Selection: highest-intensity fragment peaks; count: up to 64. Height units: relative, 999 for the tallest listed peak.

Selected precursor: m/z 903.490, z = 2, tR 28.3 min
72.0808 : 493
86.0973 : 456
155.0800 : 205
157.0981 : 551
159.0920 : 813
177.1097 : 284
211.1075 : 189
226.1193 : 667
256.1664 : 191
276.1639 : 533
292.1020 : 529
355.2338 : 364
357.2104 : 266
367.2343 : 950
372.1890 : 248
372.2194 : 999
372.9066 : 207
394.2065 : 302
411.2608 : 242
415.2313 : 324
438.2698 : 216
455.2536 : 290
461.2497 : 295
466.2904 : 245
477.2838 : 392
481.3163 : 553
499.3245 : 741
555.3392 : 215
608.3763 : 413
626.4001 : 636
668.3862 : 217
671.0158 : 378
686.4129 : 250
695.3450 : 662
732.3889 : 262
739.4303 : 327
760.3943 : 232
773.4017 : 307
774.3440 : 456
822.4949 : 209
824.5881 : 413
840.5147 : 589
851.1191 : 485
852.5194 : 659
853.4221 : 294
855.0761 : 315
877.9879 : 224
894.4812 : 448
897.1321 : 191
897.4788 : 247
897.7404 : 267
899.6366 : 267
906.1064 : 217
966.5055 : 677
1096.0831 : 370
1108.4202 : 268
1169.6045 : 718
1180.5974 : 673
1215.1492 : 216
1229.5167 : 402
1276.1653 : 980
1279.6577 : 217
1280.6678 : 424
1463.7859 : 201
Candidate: ATAVLAVDVIASSFGQTR, 0.90
Chemical formula: C79H132N22O26; Monoisotopic mass: 1804.9683 Da; Matched intensity: 27%; Bonds covered: 8 of 17; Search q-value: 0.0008; Observed mass: 1804.965 Da; Order taken from the database: A1-V4, L5-A6, D8-V9, A11-S12, S13-F14, G15-Q16, T17-R18
Ion assignments: [(966.5055, "y9"), (1180.5974, "y11"), (226.1193, "b3-H2O"), (695.3450, "y6"), (276.1639, "y2"), (72.0808, "immonium V"), (86.0973, "immonium L/I"), (894.4812, "precursor-H2O++"), (608.3763, "b7-H2O"), (355.2338, "int AVLA"), (461.2497, "y4"), (853.4221, "y8"), (732.3889, "y14++"), (1279.6577, "y12"), (438.2698, "b5-H2O"), (155.0800, "b2-H2O"), (1463.7859, "y14")]

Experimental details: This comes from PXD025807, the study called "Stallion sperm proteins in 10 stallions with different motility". Derived from Equus caballus. Sample details: material: spermatozoa; method: reversed-phase UHPLC, positive ESI, Q-TOF, auto MS/MS, label-free. Proteins were digested with trypsin. MS2 fragmentation method: CID.